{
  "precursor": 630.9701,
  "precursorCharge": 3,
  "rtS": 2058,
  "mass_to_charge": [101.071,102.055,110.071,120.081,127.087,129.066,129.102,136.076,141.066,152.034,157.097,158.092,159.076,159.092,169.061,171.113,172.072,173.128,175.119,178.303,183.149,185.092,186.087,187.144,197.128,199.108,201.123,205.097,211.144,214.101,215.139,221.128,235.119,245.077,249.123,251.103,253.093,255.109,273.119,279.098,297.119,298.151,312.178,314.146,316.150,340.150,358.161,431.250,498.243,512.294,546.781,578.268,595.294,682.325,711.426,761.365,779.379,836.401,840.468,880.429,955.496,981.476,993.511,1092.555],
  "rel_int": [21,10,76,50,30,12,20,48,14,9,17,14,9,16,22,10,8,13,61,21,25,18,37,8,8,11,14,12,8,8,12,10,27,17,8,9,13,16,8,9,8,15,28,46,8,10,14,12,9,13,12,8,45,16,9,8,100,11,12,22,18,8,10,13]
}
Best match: NGTFTVDYLTPSPGEHR
Chance of being right: 99%
Formula: C83H123N23O28
Precursor error: -1.2 ppm
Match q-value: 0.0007
From protein: Calponin-homology (CH) domain-containing protein (O3P69_012876, A0AAW0TUK1)
Position in protein: 816-832
Neutral mass: 1889.888 Da
Order taken from the database: N1-G2, F4-Y8, G14-E15
Explained peaks:
imm(E)	102.055
imm(H)	110.071
imm(F)	120.081
imm(Y)	136.076
internal GT-H2O	141.066
internal PS-CO	157.097
y(1)-NH3	158.092
internal GT	159.076
internal TP-CO	171.113
b(2)	172.072
internal TV-CO	173.128
y(1)	175.119
internal PS	185.092
internal LT-CO	187.144
internal LT-H2O	197.128
internal TP	199.108
internal TV	201.123
internal LT	215.139
internal TF-CO	221.128
internal TF	249.123
internal DY-CO	251.103
b(3)-H2O	255.109
b(3)	273.119
internal DY	279.098
y(5)++	298.151
y(2)	312.178
internal TVD	316.150
y(4)	498.243
y(5)-NH3	578.268
y(5)	595.294
y(6)	682.325
y(7)-H2O	761.365
y(7)	779.379
y(8)	880.429
y(9)	993.511

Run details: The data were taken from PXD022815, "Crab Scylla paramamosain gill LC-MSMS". Material from Scylla paramamosain was analysed. For digestion, trypsin was used. The spectra come from Orbitrap Fusion Lumos, and fragmentation was by HCD.